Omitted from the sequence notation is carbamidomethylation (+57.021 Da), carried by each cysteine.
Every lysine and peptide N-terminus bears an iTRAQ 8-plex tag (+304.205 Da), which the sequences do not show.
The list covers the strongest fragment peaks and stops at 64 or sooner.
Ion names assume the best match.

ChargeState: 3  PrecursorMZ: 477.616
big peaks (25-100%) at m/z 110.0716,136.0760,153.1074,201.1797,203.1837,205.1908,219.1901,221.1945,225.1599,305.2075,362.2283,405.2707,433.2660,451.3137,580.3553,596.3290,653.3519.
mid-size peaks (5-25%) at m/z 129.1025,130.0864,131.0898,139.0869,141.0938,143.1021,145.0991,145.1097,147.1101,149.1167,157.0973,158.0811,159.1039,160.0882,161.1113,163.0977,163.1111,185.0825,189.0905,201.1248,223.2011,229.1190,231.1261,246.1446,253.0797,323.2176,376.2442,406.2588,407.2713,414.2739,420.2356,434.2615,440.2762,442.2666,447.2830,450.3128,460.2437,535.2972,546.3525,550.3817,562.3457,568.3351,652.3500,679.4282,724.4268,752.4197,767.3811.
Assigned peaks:
451.3137  y1
580.3553  y2
679.4282  y3
362.2283  b1
433.2660  b2
596.3290  b3
653.3519  b4
752.4197  b5
562.3457  y2-H2O
405.2707  a2
568.3351  a3
724.4268  a5
136.0760  immonium Y
305.2075  cleaved tag
Call: GAYGVVEK [almost certain, 99%]
Mods: only the fixed ones
Molecular formula: C51[13C]14H107N15[15N]2O18
Calculated monoisotopic mass: 1429.8390 Da
Share of listed intensity explained: 41%
Bonds covered: 7 of 7

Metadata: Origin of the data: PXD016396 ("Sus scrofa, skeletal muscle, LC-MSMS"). The sample analysed here came from Sus scrofa domesticus. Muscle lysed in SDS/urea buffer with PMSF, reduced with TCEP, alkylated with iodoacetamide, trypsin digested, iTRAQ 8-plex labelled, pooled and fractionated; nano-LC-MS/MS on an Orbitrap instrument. Conditions of this sample: run type: fraction series; strain: Duroc x Landrace x Large White crossbred; material: longissimus dorsi skeletal muscle; multiplexed diets: control (1.31% lysine), lysine deficiency (0.83% lysine), lysine rescue, pooled reference; fraction: 10. Cleaved with trypsin. The mass spectrometer used was Orbitrap Fusion, with HCD as the fragmentation method.